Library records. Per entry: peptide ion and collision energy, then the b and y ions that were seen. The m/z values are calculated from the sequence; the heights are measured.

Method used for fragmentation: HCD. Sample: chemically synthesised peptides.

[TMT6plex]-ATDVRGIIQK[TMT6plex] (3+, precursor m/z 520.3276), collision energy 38
301.21 30 b1
376.28 70 y1
386.73 30 b5++
402.26 20 b2
472.32 10 y6++
504.33 110 y2
517.28 569 b3
521.85 999 y7++
592.35 10 b9++
616.35 20 b4
617.42 60 y3
629.89 10 y9++
787.52 40 y5

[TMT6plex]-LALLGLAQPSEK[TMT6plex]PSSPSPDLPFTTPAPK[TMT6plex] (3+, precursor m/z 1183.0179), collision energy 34
343.25 210 b1
376.28 120 y1
414.29 310 b2
473.33 999 y2
527.38 460 b3
640.46 400 b4
641.42 779 y4
697.48 260 b5
742.47 150 y5
810.57 290 b6
840.53 460 b12++
843.51 110 y6
881.60 390 b7
932.57 120 b14++
976.09 270 b15++
1009.66 440 b8
1068.13 120 b17++
1087.63 430 y8
1113.13 100 y17++
1174.17 470 b19++
1177.65 110 y18++
1200.72 240 y9
1230.71 240 b20++
1269.70 400 y20++
1369.24 100 y22++
1412.80 150 y11
1454.30 180 y24++

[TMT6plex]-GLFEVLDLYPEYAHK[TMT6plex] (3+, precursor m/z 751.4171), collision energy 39
257.17 280 y2++
287.19 20 b1
292.69 90 y3++
374.22 130 y4++
376.28 679 y1
400.28 150 b2
438.74 70 y5++
487.27 519 y6++
513.33 659 y2
547.34 150 b3
568.80 60 y7++
584.37 360 y3
676.39 779 b4
747.44 300 y4
775.46 599 b5
876.48 100 y5
888.54 140 b6
973.53 569 y6
1003.57 999 b7
1116.65 240 b8
1136.59 40 y7
1279.71 60 b9

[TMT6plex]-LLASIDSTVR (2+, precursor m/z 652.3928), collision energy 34
175.12 390 y1
274.19 40 y2
343.25 450 b1
375.24 20 y3
456.34 280 b2
462.27 999 y4
527.38 180 b3
577.29 50 y5
614.41 160 b4
690.38 40 y6
727.49 80 b5
777.41 120 y7
842.52 629 b6
848.45 260 y8
929.55 60 b7
961.53 320 y9
1030.60 100 b8
1129.67 60 b9

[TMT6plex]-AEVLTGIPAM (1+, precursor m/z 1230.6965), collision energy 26
318.15 20 y3
430.25 20 b2
529.32 50 b3
642.40 90 b4
743.45 90 b5
800.47 300 b6
913.56 999 b7
1081.65 50 b9